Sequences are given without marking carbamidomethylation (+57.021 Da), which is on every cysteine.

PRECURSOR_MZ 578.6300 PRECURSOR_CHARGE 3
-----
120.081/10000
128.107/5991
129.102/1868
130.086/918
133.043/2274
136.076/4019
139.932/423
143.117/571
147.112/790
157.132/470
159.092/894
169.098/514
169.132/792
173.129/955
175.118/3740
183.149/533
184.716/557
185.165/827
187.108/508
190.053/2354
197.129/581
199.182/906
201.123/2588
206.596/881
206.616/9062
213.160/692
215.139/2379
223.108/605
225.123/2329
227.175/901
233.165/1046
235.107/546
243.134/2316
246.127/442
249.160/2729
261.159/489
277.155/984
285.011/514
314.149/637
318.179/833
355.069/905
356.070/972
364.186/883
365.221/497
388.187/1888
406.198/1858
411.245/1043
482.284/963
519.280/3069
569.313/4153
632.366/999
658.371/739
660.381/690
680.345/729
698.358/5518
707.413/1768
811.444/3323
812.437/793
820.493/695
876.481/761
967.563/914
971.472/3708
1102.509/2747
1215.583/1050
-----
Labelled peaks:
128.107 a1+
133.043 C(cam) immonium
136.076 Y immonium
175.118 y1+
199.182 int(LL-CO)
215.139 a2+
225.123 b2-H2O+
227.175 int(LL)
243.134 b2+
249.160 int(YL-CO)
277.155 int(YL)
364.186 int(SYL)
388.187 b3-H2O+
406.198 b3+
411.245 y3+
482.284 y4+
519.280 b4+
569.313 y5+
632.366 b5+
680.345 y6-H2O+
698.358 y6+
811.444 y7+
971.472 y8+
1102.509 y9+
1215.583 y10+
Ranking:
1) (ac)-LSYLLMCLESAVHR, 0.99
Molecular formula: C76H124N20O22S2 | Backbone bonds with an ion: 11 of 13 | From protein: Golgi apparatus protein 1 (GLG1, Q92896) | Location: 398-411 | Species: Homo sapiens | Observed mass: 1732.868 Da | Stretches of unproven order: L1-S2, V12-H13

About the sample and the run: Source species: Homo sapiens. The peptides result from digestion with trypsin. Acquired with HCD fragmentation.